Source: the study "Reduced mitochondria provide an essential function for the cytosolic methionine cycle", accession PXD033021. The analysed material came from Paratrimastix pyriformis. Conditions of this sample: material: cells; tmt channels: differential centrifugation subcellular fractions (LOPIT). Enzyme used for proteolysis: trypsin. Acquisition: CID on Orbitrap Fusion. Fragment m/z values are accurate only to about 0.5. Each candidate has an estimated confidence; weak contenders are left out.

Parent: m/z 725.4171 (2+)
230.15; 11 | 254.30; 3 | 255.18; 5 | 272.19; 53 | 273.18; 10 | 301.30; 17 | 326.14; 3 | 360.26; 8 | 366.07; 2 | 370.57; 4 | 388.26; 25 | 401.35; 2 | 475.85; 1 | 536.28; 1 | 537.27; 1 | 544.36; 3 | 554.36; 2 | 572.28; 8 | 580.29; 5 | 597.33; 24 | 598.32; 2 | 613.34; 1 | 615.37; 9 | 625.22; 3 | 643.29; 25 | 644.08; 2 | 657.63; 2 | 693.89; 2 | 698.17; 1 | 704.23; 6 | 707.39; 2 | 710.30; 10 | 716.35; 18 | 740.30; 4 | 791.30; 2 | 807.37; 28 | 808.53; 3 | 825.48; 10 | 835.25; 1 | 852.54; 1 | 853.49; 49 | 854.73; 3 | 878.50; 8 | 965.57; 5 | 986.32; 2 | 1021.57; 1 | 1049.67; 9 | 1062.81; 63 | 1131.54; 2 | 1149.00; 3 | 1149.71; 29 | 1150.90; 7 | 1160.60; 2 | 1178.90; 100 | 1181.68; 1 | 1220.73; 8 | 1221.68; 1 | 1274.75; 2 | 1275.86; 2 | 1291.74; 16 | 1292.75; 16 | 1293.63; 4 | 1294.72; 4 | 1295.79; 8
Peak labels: y2 272.19, y5 597.33, y6 710.30, y7 807.37, y8 878.50, y9 965.57, y10 1062.81, y11 1149.71, b1 301.30, b2 388.26, b4 572.28, b5 643.29, b6 740.30, b7 853.49, b9 1049.67, b10 1178.90, y2-18 254.30, y2-17 255.18, y5-17 580.29, b5-18 625.22, b10-18 1160.60, a2 360.26, a4 544.36, a5 615.37, a7 825.48, precursor-18^2 716.35, y5 13C 598.32, y7 13C 808.53, y11 13C 1150.90
Possible sequences:
* (+229.16)-ASPSAPIPVEPR (prob. 99%)
Mods: a TMT 6/10/11-plex tag on the N-terminus
Theoretical neutral mass: 1448.8190 Da
Matched intensity: 80%
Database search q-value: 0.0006
Protein match: Uncharacterized protein (PAPYR_8241, A0ABQ8UB27)
Position in protein: 81-92
Organism: Paratrimastix pyriformis